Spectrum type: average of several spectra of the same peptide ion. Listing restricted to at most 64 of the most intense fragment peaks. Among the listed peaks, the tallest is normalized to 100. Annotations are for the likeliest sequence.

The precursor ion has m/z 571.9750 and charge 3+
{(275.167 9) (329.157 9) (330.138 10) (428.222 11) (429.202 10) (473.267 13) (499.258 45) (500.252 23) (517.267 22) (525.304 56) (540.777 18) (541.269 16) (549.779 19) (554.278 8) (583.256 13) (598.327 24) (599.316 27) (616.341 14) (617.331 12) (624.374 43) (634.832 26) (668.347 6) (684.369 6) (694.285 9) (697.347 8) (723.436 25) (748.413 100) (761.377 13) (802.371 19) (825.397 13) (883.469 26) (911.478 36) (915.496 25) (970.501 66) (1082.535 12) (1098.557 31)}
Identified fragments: 275.167 y(2) +QK; 525.304 y(4) +HL; 624.374 y(5) +V; 723.436 y(6) +V; 883.469 y(7) +C[Carbamidomethyl]; 970.501 y(8) +S; 1098.557 y(9) +Q; 549.779 y(9)++; 599.316 y(10)++ +V; 634.832 y(11)++ +A; 684.369 y(12)++ +V; 517.267 b(5); 616.341 b(6) +V; 540.777 y(9)-H2O++; 541.269 y(9)-NH3++; 329.157 b(3)-H2O; 330.138 b(3)-NH3; 428.222 b(4)-H2O; 429.202 b(4)-NH3; 499.258 b(5)-H2O; 500.252 b(5)-NH3; 598.327 b(6)-H2O
Candidate sequences:
- QAFVAVQSC[Carbamidomethyl]VVHLQK	very high, 99%
PTMs: carbamidomethylation on C9
Molecular formula: C76H124N22O21S
Matched intensity: 65%
Cleavages seen: 10 of 14

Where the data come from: This sample is of Zea mays origin. Peptides were fragmented with CID.